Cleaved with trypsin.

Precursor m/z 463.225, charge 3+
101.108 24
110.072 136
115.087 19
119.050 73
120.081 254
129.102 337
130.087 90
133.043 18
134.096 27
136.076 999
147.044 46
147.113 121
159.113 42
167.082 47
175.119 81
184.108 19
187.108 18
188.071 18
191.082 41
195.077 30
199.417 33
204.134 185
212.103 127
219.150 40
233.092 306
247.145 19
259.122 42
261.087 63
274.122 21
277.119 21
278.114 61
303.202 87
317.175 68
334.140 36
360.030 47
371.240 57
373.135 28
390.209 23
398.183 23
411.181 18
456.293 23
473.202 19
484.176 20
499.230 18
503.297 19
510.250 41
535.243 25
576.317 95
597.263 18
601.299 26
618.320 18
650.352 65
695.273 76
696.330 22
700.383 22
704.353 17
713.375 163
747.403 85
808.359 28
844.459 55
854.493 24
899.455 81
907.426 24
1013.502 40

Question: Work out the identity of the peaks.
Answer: 101.108 imm. K, 110.072 imm. H, 129.102 y1-H2O+, 130.087 y1-NH3+, 133.043 imm. C(cam), 136.076 imm. Y, 147.113 y1+, 184.108 internal NP-CO, 187.108 y2-NH3+, 204.134 y2+, 212.103 internal NP, 261.087 b2-NH3+, 274.122 internal C[Carbamidomethyl]I, 278.114 b2+, 303.202 y3+, 398.183 internal PNW, 411.181 internal HC[Carbamidomethyl]I, 484.176 internal WHC[Carbamidomethyl], 510.250 internal HC[Carbamidomethyl]IV, 535.243 internal PNWH, 576.317 y5+, 597.263 internal WHC[Carbamidomethyl]I, 695.273 internal PNWHC[Carbamidomethyl], 713.375 y6+, 808.359 internal PNWHC[Carbamidomethyl]I, 899.455 y7+, 1013.502 y8+

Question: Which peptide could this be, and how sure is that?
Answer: YNPNWHC[Carbamidomethyl]IVGK
How sure: 99%
Alternative assignments: -

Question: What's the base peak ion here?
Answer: The signal at m/z 136.076 corresponds to imm. Y, namely the immonium ion of tyrosine.

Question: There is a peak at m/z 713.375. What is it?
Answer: The peak at m/z 713.375 is the ion y6+, which here means the last 6 residues (HCIVGK), charge 1+.

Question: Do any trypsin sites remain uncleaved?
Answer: Missed cleavages: none.